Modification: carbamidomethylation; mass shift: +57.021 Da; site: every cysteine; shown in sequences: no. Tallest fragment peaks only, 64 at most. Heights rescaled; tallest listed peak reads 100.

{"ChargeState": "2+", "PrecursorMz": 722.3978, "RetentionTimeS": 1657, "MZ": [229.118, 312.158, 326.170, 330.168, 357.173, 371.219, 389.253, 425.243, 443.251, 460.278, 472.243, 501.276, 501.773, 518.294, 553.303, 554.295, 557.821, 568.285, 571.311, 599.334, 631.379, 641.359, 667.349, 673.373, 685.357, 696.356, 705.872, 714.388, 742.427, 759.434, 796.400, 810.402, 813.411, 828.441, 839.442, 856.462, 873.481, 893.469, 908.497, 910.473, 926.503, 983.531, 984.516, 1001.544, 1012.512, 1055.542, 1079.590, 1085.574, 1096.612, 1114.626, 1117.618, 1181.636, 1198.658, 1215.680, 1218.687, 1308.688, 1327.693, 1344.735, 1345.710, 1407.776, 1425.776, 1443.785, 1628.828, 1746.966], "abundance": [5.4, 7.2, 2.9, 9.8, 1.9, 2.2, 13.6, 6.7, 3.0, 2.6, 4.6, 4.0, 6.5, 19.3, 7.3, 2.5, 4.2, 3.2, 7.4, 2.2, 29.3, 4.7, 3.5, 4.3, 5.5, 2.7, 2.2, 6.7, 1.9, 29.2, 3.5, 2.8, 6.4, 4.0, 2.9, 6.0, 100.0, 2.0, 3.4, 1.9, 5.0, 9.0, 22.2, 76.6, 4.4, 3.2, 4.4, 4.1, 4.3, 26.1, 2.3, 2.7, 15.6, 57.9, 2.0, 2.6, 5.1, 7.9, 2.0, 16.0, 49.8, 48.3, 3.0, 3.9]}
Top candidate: VETLQNQLETLR
Probability: 0.99
Modified residues: none | Molecular formula: C61H106N18O22 | Calculated mass: 1442.7729 Da | Explained intensity: 78% | Precursor neutral mass: 1442.781 Da
Marked peaks:
229.118 → b2
312.158 → b3-H2O
330.168 → b3
371.219 → y6-H2O++
389.253 → y3
425.243 → b4-H2O
443.251 → b4
472.243 → ETLQ internal
501.276 → y8++
518.294 → y4
553.303 → b5-H2O
557.821 → y9++
571.311 → b5
599.334 → y10-H2O++
631.379 → y5
667.349 → b6-H2O
685.357 → b6
759.434 → y6
813.411 → b7
856.462 → y7-NH3
873.481 → y7
908.497 → b8-H2O
926.503 → b8
983.531 → y8-H2O
984.516 → y8-NH3
1001.544 → y8
1055.542 → b9
1096.612 → y9-H2O
1114.626 → y9
1198.658 → y10-NH3
1215.680 → y10
1327.693 → y11-NH3
1344.735 → y11
1443.785 → parent

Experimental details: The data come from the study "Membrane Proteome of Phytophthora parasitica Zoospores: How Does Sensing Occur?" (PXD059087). The biological source of the sample is Phytophthora nicotianae. Conditions of this sample: material: zoospore flagella membrane fraction; time: zoospore stage; medium: V8 liquid medium, then 2% water agar for 7 days, zoospores released in water; extract: membrane-enriched (Mem-PER), SDS-PAGE gel band in-gel tryptic digest. The protein sample was treated with trypsin for digestion. The peptides were measured on timsTOF Pro.